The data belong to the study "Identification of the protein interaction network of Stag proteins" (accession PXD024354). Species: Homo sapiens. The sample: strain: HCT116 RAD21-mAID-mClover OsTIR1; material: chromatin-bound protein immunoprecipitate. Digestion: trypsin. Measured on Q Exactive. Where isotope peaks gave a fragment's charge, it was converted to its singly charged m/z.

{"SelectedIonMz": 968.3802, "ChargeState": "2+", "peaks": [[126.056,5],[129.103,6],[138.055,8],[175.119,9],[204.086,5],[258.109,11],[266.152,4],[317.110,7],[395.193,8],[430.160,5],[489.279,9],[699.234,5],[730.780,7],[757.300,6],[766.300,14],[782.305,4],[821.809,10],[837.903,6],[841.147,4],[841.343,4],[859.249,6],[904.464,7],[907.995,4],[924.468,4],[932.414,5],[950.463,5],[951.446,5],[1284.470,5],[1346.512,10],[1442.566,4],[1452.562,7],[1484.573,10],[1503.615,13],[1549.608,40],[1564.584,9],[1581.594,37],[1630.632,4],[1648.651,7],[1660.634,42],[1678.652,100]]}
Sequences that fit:
- GAEEGEDDRDRANGQDDS [60%]
Observed mass: 1934.746 Da
Labelled peaks: b3 = 258.109 | y14-H2O++ = 766.300 | y12-NH3 = 1346.512 | y14 = 1549.608 | y15-H2O = 1660.634 | y15 = 1678.652